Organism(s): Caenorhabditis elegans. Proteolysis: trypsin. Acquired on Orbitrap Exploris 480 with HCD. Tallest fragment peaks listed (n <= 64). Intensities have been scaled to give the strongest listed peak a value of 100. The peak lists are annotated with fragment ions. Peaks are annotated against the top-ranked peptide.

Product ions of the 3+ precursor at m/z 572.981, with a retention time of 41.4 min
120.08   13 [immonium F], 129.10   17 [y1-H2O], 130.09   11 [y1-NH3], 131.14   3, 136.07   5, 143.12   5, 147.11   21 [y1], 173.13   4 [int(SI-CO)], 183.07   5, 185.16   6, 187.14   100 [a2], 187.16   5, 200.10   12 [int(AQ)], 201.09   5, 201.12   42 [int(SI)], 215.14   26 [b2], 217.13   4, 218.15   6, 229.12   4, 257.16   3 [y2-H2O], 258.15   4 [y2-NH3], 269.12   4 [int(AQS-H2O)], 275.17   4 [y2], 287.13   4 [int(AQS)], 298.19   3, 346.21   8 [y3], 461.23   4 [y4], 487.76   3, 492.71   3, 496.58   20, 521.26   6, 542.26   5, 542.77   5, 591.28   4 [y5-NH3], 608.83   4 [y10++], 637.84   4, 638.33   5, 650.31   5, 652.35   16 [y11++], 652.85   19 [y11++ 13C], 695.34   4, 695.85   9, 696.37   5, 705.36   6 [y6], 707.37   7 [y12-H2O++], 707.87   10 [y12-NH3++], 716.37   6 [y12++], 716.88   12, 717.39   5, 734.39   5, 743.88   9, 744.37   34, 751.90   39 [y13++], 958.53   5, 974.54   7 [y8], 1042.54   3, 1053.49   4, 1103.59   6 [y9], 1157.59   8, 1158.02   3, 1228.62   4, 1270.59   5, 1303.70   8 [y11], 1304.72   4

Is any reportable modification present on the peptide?
Yes, this peptide has deamidation on N12.

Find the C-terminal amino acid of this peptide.
Lysine [K].

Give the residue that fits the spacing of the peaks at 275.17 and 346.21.
The peaks are 71.04 apart, matching alanine (A) with residue mass 71.04.

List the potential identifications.
TLAQSIELRPFN(deam)AQK [0.98]

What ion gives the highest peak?
You are looking at a2 at m/z 187.14, which corresponds to the first 2 residues (TL), charge 1+, minus CO.